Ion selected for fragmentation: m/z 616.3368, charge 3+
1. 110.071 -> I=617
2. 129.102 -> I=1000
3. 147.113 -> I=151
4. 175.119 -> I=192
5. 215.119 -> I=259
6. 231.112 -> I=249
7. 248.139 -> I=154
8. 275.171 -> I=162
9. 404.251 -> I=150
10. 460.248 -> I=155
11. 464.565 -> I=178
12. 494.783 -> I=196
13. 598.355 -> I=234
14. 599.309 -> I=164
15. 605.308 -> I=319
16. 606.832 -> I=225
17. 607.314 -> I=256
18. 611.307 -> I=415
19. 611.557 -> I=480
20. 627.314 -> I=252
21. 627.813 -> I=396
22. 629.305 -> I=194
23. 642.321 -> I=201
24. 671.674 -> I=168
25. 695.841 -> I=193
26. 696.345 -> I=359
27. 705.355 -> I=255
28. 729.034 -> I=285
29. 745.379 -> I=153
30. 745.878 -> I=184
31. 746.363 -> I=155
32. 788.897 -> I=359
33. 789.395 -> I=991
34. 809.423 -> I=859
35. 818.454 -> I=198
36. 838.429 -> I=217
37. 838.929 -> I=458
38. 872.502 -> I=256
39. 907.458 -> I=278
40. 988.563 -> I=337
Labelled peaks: y1 (147.11); y7 (872.50); y14++ (809.42); b13++ (745.88); y1-H2O (129.10)
Rank 1: TKPNSGDFKPDRFPLK (probable)
PTMs: none
Chemical formula: C84H131N23O24
Calculated mass: 1845.9737 Da
Mass error: +8.0 ppm
Intensity explained: 20%
Bonds covered: 4 of 15
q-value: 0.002
Protein match: Verru_Chthon cassette protein A (Amuc_0172, B2ULX2)
Measured neutral mass: 1845.989 Da

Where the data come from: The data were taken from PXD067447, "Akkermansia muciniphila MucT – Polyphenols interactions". Derived from Akkermansia muciniphila ATCC BAA-835. Cell pellets lysed by sonication in Tris buffer, proteins reduced, alkylated and trypsin digested; peptides analysed by nanoLC-MS/MS on an nLC1000 with an Orbitrap Exploris 480. The sample: strain: MucT (ATCC BAA-835); material: cells; medium: basal medium; treatment: vehicle control; time: 21 h. Protease: trypsin. Instrument = Orbitrap Exploris 480; fragmentation = HCD.